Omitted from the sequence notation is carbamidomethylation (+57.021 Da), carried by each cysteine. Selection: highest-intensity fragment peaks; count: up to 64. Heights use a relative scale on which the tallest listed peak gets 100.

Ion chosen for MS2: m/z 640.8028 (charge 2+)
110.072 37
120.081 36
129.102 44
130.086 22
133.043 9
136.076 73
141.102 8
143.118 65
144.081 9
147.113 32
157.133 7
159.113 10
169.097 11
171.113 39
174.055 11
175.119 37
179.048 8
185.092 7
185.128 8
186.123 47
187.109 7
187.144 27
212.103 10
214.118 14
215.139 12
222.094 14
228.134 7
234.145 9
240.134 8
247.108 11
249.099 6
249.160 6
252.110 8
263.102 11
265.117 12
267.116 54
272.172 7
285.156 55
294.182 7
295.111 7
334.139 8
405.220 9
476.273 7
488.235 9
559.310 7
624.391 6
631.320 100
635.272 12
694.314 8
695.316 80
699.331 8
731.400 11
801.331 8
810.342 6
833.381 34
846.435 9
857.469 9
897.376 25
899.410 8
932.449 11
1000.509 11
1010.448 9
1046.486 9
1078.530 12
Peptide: GINVSDPEM[Oxidation]FR
Chance of being right: 95%
Other candidates: none found
Mods: oxidation on M9
Theoretical neutral mass: 1279.5867 Da
Peak labels: 631.320 y5-CH4SO, 695.316 y5, 143.118 a2, 285.156 b3, 171.113 b2, 175.119 y1, 120.081 Imm-F, 833.381 y7-CH4SO, 897.376 y7, 932.449 y8-CH4SO, 1046.486 y9-CH4SO, 810.342 y6

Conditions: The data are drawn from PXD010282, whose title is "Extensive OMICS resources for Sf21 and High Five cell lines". The study covers Spodoptera frugiperda and Trichoplusia ni. Sample conditions: strain: Sf21; material: cells; extract: tryptic peptides, high pH reversed-phase prefractionated; method: MaxQuant Andromeda peak list, HCD FTMS. Cleaved with trypsin. The software merged each recognised isotope cluster into one peak at charge 1.